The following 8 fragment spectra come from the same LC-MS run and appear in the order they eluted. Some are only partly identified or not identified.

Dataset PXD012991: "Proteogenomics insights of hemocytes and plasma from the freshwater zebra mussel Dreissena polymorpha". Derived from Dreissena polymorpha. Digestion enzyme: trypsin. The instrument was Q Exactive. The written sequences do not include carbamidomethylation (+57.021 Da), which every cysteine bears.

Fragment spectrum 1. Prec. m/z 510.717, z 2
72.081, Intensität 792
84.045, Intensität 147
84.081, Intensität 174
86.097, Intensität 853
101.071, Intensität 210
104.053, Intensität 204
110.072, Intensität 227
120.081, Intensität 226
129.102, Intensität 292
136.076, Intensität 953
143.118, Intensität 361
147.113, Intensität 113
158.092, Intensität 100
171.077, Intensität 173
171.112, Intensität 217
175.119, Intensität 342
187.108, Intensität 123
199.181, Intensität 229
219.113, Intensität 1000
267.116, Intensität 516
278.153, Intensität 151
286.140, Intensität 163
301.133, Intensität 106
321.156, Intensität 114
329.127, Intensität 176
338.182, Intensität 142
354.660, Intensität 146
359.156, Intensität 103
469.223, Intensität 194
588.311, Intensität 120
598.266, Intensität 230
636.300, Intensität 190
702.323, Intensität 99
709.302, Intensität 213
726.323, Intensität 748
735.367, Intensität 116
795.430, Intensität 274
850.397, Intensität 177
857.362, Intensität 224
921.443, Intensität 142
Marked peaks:
ion	m/z
y1 +R	175.119
y2 +Y	338.182
y3 +M	469.223
y4 +E	598.266
y5 +Q	726.323
y6 +M	857.362
y1-NH3	158.092
y2-NH3	321.156
y5-NH3	709.302
y5-H2O++	354.660
a2	267.116
imm E-H2O	84.045
imm Q	101.071
imm M	104.053
imm Y	136.076
Suggested sequence: YMQEMYR
P(correct): 99%
Molecular formula: C44H65N11O13S2; Cleavages seen: 6 of 6; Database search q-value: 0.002
Further peaks fit a co-eluting peptide: VADVSGDVMK (2+, m/z 510.75): y1 147.113, b2 171.112, y2 278.153, b3 286.140, y6 636.300, y7 735.367, y8 850.397

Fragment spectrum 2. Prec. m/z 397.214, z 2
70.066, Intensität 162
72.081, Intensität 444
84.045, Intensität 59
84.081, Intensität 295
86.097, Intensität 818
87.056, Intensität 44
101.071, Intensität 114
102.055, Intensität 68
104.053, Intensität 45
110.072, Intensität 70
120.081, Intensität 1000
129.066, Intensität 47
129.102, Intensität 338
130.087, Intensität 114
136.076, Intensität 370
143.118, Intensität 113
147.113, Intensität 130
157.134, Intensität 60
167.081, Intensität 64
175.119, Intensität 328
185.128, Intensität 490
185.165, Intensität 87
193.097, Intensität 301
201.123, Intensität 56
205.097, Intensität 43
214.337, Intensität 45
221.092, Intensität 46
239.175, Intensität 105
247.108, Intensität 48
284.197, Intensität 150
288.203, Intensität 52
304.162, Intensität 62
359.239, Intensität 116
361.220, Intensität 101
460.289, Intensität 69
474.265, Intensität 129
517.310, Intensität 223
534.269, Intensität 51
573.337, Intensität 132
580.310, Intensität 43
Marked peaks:
ion	m/z
y1 +R	175.119
y3 +IA	359.239
y4 +D	474.265
y5 +V	573.337
b2 +GY	221.092
a2	193.097
imm V	72.081
imm L/I	86.097
imm Y	136.076
Suggested sequence: GYVDIAR
P(correct): 65%
Not ruled out: none of these, probability 35%

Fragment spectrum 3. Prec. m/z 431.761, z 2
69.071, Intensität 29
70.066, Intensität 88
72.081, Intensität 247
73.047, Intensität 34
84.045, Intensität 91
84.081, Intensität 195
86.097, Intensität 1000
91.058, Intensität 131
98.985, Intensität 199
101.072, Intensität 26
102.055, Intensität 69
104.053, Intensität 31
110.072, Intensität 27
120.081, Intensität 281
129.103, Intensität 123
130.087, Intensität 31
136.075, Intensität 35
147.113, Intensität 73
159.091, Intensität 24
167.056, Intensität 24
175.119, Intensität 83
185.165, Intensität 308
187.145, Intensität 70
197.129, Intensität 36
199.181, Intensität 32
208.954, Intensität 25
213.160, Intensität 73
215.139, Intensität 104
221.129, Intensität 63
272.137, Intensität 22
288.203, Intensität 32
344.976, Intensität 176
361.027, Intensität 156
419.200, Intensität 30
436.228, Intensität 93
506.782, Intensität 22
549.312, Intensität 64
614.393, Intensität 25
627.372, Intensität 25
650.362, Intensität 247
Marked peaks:
ion	m/z
y1 +R	175.119
y3 +FN	436.228
y4 +I	549.312
y5 +T	650.362
b2 +LV	213.160
y2-NH3	272.137
y3-NH3	419.200
a2	185.165
internal TI-CO	187.145
internal TI-H2O	197.129
internal TI	215.139
imm V	72.081
imm L/I	86.097
imm F	120.081
Suggested sequence: LVTIFNR
P(correct): 65%
Not ruled out: none of these, probability 35%

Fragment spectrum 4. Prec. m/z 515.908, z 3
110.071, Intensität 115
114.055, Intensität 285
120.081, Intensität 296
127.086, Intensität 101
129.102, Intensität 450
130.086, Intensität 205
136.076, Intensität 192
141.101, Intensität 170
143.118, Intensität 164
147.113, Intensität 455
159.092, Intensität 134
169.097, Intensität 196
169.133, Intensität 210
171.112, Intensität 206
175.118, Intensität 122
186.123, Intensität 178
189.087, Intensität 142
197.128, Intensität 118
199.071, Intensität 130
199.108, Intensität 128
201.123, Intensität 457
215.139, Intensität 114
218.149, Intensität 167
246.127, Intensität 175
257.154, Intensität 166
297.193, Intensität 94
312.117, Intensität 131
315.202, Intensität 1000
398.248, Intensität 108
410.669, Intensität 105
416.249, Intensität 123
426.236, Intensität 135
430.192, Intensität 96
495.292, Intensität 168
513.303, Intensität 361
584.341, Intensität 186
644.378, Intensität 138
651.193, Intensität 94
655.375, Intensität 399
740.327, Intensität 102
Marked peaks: nothing assigned
Suggested sequence: no confident match

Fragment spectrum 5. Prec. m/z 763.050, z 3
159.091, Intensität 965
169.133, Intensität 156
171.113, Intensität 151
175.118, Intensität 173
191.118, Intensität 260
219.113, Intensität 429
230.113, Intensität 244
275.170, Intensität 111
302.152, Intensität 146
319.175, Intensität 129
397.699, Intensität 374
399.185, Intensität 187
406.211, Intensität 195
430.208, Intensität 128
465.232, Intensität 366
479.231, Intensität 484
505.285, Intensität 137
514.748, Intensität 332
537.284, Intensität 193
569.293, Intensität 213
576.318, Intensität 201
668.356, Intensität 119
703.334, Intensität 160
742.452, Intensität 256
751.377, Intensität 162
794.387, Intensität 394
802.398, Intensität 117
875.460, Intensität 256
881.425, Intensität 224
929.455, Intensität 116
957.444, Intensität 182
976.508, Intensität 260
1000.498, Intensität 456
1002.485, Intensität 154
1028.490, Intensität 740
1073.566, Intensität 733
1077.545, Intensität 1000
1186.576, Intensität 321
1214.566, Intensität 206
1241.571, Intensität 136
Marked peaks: nothing assigned
Suggested sequence: none found

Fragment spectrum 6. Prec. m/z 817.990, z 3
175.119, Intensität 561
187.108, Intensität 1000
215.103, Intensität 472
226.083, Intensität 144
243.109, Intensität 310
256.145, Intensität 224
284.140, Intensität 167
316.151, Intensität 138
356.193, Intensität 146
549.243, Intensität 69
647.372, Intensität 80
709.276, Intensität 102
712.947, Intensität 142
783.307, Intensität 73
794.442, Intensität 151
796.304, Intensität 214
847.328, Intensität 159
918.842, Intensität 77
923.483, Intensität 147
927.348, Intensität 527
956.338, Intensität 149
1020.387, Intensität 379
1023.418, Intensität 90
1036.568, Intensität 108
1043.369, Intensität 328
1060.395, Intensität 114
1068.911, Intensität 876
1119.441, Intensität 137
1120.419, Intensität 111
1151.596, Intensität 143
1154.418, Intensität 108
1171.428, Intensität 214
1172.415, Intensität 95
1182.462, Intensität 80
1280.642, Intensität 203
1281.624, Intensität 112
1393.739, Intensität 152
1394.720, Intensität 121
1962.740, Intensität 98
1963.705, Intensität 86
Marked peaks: nothing assigned
Suggested sequence: no reliable match
Several fragments fit a peptide of similar m/z: NQLEDLEFSSAAAIK (2+, m/z 818.41): b2 243.109, b3 356.193, y7 647.372, y8 794.442, y9 923.483, y10 1036.568, y11 1151.596, y12 1280.642

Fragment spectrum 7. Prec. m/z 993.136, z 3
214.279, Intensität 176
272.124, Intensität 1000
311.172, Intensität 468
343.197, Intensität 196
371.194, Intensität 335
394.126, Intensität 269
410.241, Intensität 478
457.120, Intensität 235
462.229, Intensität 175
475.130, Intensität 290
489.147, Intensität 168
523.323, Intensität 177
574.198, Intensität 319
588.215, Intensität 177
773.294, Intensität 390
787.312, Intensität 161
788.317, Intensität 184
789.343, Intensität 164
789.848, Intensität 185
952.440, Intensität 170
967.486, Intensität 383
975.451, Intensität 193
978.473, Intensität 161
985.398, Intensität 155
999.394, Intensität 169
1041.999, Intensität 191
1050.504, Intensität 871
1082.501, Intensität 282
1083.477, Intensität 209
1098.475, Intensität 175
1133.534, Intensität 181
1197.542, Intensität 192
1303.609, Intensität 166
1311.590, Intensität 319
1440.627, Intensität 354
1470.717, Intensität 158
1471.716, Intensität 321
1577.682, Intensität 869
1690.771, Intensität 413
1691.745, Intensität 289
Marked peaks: nothing assigned
Suggested sequence: none found

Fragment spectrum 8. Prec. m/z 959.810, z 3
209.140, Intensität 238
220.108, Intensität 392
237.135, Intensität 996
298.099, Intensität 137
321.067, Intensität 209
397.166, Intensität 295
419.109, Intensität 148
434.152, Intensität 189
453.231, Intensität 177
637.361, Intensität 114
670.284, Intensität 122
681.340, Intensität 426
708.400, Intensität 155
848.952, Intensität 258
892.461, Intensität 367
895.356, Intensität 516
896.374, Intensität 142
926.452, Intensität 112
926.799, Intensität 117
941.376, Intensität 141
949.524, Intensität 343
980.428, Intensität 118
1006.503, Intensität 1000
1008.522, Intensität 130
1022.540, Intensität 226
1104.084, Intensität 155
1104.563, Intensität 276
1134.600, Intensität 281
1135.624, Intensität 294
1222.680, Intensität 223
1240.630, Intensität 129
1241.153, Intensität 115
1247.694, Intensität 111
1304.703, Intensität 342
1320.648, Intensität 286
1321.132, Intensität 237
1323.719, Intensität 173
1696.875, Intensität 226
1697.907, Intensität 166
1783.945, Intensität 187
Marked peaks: nothing assigned
Suggested sequence: not identified